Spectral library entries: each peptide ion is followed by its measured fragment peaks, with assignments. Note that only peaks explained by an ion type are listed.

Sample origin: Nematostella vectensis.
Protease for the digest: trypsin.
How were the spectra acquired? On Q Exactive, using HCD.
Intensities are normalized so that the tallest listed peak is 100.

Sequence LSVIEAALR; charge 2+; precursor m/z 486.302
> 72.082 (36.8) "Imm-V"
> 84.045 (6.7) "Imm-E-H2O"
> 86.097 (100.0) "Imm-L/I"
> 102.055 (3.9) "Imm-E"
> 173.129 (11.8) "a2"
> 175.120 (7.5) "y1"
> 183.113 (3.4) "b2-H2O"
> 201.124 (9.9) "b2"
> 282.181 (7.4) "b3-H2O"
> 430.280 (6.0) "y4"
> 559.323 (16.2) "y5"
> 672.406 (14.4) "y6"
> 771.473 (7.4) "y7"
> 858.501 (6.4) "y8"
Confidence in the match: 99%